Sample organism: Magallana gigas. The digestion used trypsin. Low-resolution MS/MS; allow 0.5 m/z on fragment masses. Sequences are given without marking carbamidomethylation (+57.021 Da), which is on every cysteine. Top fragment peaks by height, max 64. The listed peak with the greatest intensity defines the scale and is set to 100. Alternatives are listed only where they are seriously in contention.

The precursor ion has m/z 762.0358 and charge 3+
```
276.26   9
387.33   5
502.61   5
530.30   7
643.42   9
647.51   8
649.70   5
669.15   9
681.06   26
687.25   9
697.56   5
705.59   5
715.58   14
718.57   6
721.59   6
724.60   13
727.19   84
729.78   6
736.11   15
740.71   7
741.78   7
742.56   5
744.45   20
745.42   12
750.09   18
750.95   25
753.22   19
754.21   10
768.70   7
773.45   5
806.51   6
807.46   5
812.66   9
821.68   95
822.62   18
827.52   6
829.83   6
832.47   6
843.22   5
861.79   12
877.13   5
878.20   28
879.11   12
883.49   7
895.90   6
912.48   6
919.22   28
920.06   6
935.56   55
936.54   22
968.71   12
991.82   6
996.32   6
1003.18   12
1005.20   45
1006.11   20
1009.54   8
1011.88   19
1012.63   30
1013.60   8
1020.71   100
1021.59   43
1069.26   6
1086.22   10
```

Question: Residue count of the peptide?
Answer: It contains 21 residues.

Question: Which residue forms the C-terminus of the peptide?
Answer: R = arginine.

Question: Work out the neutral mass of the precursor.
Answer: M = (m/z − 1.00728) × 3 = 2283.086 Da.

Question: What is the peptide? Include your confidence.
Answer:
* IMGLDLPDGGHLTHGFMTDTR - secure, 99%

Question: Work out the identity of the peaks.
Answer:
mz,ion
276.26,y2
687.25,y12++
715.58,y13++
821.68,y15++
878.20,y16++
935.56,y17++
1020.71,y19++
1086.22,y20++
724.60,y20+++
530.30,b5
643.42,b6
912.48,b9
1005.20,b19++
753.22,y6-NH3
754.21,y6-NH3 isotope

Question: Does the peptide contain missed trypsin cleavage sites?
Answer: Zero missed sites.

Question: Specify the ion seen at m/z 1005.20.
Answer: The ion observed at m/z 1005.20 is b19++. It represents the first 19 residues (IMGLDLPDGGHLTHGFMTD), charge 2+.

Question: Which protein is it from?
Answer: Serine hydroxymethyltransferase (CGI_10008707, K1QCY0), residues 147 to 167 (shared; other genes: 1).